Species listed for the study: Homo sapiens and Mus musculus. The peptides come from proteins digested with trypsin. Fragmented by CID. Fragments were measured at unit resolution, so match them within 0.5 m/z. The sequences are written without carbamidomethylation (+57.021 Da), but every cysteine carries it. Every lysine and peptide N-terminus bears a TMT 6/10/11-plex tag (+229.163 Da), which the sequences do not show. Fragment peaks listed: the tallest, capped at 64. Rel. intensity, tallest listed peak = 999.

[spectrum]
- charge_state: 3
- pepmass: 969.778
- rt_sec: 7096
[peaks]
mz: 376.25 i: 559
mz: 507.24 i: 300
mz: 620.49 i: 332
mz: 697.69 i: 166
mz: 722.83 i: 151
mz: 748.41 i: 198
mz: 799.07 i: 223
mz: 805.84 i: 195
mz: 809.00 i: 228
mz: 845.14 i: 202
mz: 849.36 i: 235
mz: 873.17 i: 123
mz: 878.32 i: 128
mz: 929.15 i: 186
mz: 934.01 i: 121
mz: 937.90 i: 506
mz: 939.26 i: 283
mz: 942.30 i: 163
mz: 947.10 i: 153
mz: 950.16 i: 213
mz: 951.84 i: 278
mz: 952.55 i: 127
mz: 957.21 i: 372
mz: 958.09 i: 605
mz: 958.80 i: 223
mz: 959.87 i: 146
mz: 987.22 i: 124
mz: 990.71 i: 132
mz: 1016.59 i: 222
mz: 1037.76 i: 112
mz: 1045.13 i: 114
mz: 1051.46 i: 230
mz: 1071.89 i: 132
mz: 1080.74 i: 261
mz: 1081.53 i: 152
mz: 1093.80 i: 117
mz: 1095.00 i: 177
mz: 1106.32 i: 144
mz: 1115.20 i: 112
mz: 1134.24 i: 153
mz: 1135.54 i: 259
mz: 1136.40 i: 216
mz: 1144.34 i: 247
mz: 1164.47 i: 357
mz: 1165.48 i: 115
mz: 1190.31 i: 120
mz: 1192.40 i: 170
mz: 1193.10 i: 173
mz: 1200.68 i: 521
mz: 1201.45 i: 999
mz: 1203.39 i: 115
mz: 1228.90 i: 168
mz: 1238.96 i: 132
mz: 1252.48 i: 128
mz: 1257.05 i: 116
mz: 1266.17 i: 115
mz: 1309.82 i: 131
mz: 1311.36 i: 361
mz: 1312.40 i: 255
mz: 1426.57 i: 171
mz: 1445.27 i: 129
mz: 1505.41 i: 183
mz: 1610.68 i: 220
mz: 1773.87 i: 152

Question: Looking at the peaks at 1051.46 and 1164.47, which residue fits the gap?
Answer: Subtraction gives 113.01, which matches the residue mass of leucine or isoleucine (L/I) (113.08).

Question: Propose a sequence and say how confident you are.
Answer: CEGECWLFDCGEGTQTQLMK
ID confidence: 99%
Other possibilities: n/a

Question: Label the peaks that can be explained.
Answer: b18^2+ at 1201.45, y1 at 376.25, b14-H2O^2+ at 957.21, b8 at 1311.36, b7 at 1164.47, y3 at 620.49, y2 at 507.24, b16^2+ at 1080.74, y8 at 1135.54, b8 13C at 1312.40, b17^2+ at 1144.34, y5 at 849.36, b6 at 1051.46, y12^2+ at 799.07, y8 13C at 1136.40, y4 at 748.41, y14^2+ at 929.15, b9 at 1426.57, b7 13C at 1165.48